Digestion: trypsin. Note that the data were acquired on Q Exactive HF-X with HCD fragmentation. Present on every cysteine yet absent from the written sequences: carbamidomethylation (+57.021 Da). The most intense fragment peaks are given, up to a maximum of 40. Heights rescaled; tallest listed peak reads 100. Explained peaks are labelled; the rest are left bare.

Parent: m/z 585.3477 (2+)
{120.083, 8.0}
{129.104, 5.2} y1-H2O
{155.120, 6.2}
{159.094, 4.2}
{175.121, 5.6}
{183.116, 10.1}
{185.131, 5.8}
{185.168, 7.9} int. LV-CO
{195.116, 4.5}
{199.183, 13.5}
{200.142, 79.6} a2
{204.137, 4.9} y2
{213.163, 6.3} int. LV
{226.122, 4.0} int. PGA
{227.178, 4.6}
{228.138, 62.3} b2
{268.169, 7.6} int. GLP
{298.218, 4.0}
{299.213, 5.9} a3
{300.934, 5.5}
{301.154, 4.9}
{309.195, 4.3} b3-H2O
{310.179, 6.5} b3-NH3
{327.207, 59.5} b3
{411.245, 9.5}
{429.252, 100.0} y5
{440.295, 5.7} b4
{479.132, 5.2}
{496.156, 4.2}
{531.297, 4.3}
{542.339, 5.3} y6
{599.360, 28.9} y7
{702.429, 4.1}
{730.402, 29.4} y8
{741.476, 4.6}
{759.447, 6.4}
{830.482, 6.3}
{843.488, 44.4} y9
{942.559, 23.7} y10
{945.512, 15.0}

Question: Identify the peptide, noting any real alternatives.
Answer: NLVLMGLPGAGK
P(correct): 99%

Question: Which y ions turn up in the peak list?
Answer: y2, y5, y6, y7, y8, y9 and y10.

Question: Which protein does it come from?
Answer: Adenylate kinase (adk, A0A1D2KD15, Brochothrix thermosphacta), residues 2 to 13.

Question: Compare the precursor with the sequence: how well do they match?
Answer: A theoretical m/z of 585.3392 puts the error at +14.5 ppm.

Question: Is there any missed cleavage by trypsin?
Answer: None were missed.